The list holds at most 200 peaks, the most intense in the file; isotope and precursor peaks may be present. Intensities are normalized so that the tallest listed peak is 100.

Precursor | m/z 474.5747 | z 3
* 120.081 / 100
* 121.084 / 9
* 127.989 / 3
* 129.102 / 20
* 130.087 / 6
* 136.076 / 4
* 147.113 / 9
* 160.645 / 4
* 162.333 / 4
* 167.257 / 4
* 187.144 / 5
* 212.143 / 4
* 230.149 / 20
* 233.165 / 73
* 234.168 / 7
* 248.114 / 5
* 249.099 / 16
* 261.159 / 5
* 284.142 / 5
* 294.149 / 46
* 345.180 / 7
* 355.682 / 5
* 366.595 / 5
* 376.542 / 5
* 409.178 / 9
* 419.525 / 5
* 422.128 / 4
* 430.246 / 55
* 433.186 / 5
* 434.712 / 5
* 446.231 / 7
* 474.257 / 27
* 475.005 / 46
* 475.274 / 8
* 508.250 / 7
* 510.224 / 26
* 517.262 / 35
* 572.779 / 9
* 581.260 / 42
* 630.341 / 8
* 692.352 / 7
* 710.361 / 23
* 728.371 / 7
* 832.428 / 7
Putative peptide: FIQHTTLATDM[+15.9949]K
Chance of being right: 0.99
Mods: oxidation on M11; Calculated mass: 1420.7021 Da; Matched intensity: 64%; Bond coverage: 8 of 11; Source protein: HEAT repeat-containing protein 1 (LOC113501109, A0A7E5WB88); Order not shown by the fragments: F1-I2, H4-T6
Peak assignments: 120.081: immonium F; 121.084: immonium F isotope; 129.102: y1-H2O+; 130.087: y1-NH3+; 147.113: y1+; 230.149: y2-CH4SO+; 233.165: a2+; 234.168: a2+ isotope; 261.159: b2+; 294.149: y2+; 355.682: b6-H2O++; 409.178: y3+; 508.250: y9-H2O++; 510.224: y4+; 517.262: y9++; 572.779: y10-NH3++; 581.260: y5+; 710.361: b6-H2O+; 728.371: b6+

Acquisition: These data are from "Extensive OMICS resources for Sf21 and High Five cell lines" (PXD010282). Species in the dataset: Spodoptera frugiperda and Trichoplusia ni. Experimental condition: strain: High Five; material: cells; extract: tryptic peptides, high pH reversed-phase prefractionated; method: MaxQuant Andromeda peak list, HCD FTMS. Proteins were proteolysed with trypsin. Multiply charged fragments may be listed at their singly charged m/z, since the data were charge-deconvoluted.